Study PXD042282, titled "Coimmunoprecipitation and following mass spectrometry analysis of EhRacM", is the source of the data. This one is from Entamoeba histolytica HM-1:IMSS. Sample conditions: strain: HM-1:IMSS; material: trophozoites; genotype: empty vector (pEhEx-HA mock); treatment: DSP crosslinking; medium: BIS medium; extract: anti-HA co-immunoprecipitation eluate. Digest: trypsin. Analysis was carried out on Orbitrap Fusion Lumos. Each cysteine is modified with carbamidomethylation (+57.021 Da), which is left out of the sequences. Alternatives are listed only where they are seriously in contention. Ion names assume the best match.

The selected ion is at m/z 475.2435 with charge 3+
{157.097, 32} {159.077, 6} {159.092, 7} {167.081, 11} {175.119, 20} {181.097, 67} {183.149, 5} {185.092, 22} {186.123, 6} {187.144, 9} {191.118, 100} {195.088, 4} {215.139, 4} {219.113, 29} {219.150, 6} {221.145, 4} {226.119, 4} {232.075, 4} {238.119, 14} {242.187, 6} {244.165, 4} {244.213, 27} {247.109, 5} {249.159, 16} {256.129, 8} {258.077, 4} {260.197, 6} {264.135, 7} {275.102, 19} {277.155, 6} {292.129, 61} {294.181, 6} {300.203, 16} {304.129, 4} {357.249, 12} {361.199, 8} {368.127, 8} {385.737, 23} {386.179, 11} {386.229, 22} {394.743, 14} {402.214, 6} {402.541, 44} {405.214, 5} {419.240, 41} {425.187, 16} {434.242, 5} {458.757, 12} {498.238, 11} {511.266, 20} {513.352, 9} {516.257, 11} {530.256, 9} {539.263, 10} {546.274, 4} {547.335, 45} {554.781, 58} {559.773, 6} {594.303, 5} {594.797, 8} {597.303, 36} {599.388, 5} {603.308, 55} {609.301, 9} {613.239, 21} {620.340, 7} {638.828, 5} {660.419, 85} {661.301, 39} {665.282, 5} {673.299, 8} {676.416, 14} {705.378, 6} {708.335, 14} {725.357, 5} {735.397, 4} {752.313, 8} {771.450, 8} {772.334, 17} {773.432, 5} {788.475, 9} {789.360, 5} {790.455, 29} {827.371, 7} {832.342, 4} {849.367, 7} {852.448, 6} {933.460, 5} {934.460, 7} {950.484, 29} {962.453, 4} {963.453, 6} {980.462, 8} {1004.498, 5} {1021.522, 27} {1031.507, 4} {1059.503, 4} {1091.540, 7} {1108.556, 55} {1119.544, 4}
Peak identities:
  191.12 a_2
  219.11 b_2
  238.12 internal-APS-18
  242.19 y_2-18
  256.13 internal-APS
  260.20 y_2
  357.25 y_3
  402.54 y_10^3+
  511.27 y_8^2+
  513.35 y_4
  546.27 y_9-17^2+
  554.78 y_9^2+
  594.30 y_10-18^2+
  594.80 y_10-17^2+
  603.31 y_10^2+
  638.83 y_11^2+
  676.42 y_5
  773.43 y_6-17
  790.46 y_6
  933.46 y_7-17
  950.48 y_7
  1004.50 y_8-17
  1021.52 y_8
  1091.54 y_9-17
  1108.56 y_9
Best candidate: FAPSACNYRPIK (0.99)
Modified residues: only the fixed ones; Elemental formula: C64H98N18O17S; Calculated monoisotopic mass: 1422.7078 Da; Error: +0.6 ppm; Cleavages seen: 10 of 11; Protein match: 4Fe-4S ferredoxin-type domain-containing protein (EHI_154450, B1N5A6); Residues the ladder does not order: I11-K12